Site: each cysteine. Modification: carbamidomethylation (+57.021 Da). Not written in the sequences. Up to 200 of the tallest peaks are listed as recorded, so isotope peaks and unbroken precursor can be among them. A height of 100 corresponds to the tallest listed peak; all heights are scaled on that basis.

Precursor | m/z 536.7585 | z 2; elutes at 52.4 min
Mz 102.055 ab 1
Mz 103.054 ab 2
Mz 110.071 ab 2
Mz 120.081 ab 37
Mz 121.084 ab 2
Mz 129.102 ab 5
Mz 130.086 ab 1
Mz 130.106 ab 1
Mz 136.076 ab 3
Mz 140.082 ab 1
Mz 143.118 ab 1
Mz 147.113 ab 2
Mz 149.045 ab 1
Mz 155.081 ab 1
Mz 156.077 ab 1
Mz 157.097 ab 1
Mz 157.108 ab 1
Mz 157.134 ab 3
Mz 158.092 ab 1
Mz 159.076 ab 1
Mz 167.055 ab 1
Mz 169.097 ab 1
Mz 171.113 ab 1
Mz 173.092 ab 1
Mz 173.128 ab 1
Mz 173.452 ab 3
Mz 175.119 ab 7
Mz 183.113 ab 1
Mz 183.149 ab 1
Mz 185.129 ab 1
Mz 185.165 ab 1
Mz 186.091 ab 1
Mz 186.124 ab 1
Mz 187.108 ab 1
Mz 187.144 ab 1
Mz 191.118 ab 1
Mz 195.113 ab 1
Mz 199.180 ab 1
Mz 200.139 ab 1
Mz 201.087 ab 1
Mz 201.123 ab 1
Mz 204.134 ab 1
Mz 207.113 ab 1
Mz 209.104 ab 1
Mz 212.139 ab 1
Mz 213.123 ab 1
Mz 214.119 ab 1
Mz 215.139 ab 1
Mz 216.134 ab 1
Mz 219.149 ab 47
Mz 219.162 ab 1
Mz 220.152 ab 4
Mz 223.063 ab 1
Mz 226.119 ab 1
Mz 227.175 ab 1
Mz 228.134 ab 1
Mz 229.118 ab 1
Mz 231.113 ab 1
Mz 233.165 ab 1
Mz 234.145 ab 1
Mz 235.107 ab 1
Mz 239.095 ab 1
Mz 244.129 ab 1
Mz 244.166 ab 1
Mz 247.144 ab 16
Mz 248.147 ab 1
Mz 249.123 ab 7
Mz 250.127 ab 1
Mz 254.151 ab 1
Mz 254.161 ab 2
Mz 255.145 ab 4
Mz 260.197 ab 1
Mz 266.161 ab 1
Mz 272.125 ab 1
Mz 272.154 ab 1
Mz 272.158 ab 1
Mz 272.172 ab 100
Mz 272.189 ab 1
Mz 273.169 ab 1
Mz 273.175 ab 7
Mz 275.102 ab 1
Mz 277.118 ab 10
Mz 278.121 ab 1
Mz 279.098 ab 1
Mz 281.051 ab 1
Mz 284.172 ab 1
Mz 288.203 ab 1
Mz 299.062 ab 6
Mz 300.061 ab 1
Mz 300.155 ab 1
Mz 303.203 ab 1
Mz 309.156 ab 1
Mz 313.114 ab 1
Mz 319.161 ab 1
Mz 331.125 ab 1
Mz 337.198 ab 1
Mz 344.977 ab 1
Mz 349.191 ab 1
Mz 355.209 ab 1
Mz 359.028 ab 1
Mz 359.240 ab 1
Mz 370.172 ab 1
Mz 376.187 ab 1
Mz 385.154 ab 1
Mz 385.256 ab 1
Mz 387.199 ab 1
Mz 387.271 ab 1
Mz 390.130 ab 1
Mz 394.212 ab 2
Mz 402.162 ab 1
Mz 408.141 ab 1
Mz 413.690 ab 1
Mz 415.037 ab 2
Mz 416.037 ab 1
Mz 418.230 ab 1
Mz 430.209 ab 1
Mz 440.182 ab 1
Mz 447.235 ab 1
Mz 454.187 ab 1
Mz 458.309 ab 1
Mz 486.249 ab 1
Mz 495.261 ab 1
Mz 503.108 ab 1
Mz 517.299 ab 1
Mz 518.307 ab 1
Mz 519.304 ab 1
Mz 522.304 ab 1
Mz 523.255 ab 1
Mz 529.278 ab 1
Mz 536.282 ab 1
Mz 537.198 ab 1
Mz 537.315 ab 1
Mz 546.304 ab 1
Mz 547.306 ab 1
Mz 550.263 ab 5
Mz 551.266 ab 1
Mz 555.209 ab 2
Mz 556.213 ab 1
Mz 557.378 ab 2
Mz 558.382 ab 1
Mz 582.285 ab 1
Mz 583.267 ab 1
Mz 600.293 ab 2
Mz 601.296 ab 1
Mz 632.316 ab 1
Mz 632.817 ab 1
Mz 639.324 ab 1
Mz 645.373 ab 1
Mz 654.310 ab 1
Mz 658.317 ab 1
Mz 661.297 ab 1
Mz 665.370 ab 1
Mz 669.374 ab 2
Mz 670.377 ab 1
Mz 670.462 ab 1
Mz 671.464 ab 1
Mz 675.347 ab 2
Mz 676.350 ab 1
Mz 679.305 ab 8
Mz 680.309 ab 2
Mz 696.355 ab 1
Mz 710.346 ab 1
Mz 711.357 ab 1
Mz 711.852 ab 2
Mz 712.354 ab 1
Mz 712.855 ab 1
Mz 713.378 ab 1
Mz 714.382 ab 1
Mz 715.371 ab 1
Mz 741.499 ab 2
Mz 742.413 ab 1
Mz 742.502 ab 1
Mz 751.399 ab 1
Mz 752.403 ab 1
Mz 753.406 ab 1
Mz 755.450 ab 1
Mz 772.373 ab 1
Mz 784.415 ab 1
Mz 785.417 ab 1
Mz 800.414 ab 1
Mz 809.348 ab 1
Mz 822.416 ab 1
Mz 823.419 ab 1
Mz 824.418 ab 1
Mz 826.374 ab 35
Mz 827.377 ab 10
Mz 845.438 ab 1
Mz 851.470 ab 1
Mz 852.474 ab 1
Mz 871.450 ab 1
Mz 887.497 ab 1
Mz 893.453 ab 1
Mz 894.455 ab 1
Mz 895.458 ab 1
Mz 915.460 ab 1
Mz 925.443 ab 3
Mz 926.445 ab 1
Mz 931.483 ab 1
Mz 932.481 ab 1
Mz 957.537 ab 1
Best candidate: FVFEYDPR
Est. probability: 0.99
PTMs: none
Precursor error: -0.1 ppm
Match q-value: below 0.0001
Protein match: L-aspartate oxidase (nadB, A0AA86AM68)
Taxon: Sulfurospirillum multivorans
Observed mass: 1071.502 Da
Order not shown by the fragments: none
Assignments: 175.119: y1+, 272.172: y2+, 387.199: y3+, 550.263: y4+, 679.305: y5+, 826.374: y6+, 413.690: y6++, 925.443: y7+, 247.144: b2+, 394.212: b3+, 523.255: b4+, 157.108: y1-H2O+, 158.092: y1-NH3+, 254.161: y2-H2O+, 255.145: y2-NH3+, 370.172: y3-NH3+, 661.297: y5-H2O+, 809.348: y6-NH3+, 219.149: a2+, 495.261: a4+, 249.123: internal-FE-CO, 277.118: internal-FE, 279.098: internal-YD, 376.187: internal-VFE, 390.130: internal-EYD-H2O, 408.141: internal-EYD, 440.182: internal-FEY, 555.209: internal-FEYD, 102.055: imm(E), 120.081: imm(F), 136.076: imm(Y), 121.084: imm(F) isotope, 220.152: a2+ isotope, 248.147: b2+ isotope, 250.127: internal-FE-CO isotope, 273.175: y2+ isotope, 278.121: internal-FE isotope, 551.266: y4+ isotope, 556.213: internal-FEYD isotope, 680.309: y5+ isotope, 827.377: y6+ isotope, 926.445: y7+ isotope

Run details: Organisms in this study: Sulfurospirillum multivorans and Sulfurospirillum cavolei NBRC 109482. Recorded for this sample: material: cells; extract: crude extract, short SDS gel cleanup. The peptides result from digestion with trypsin. MS instrument: Orbitrap Fusion | fragmentation: HCD.